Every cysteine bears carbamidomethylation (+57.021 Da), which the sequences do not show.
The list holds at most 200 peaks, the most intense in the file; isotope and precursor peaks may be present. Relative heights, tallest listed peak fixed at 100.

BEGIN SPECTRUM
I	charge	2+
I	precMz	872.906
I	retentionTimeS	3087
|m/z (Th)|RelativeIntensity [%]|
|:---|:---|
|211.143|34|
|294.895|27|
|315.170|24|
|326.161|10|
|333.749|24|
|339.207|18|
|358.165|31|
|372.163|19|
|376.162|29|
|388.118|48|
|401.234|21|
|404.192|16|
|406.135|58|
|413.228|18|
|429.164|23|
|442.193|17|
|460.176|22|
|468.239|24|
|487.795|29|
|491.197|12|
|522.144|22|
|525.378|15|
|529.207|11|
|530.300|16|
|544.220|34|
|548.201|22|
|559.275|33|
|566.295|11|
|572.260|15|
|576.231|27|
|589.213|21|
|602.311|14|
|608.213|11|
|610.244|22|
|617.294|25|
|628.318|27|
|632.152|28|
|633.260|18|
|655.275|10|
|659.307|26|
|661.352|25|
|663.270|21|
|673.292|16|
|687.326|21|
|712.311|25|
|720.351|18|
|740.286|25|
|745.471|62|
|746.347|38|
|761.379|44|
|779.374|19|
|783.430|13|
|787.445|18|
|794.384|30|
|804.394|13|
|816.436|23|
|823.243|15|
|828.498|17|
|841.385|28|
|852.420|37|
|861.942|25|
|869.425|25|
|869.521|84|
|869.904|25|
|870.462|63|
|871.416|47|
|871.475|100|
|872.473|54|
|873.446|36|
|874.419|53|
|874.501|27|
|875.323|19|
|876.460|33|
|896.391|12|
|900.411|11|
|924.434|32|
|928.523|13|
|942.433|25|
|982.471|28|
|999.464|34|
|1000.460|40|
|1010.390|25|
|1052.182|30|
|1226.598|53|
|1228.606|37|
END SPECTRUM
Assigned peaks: y10 = 999.464; y13 +GGI = 1226.598; b3 +(+42.01)-M(+15.99)ES = 406.135; b5 +LG = 576.231; b6 +G = 633.260; b7 +I = 746.347; y9-H2O = 924.434; y14-H2O^2+ = 661.352; b3-H2O = 388.118; y10 M+1 = 1000.460
Match: (+42.01)-M(+15.99)ESLGGIGFSNTSSATK
Estimated confidence: 90%
Chemical formula: C72H117N19O29S; Explained intensity: 16%; Cleavages seen: 5 of 16; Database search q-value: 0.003; Neutral mass: 1743.797 Da

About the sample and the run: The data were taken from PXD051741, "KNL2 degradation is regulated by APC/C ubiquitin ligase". Organism: Arabidopsis thaliana. The sample: extract: IgG bead affinity purification, in-gel tryptic digest. Peptides were generated by digestion with trypsin. The peptides were measured on maXis.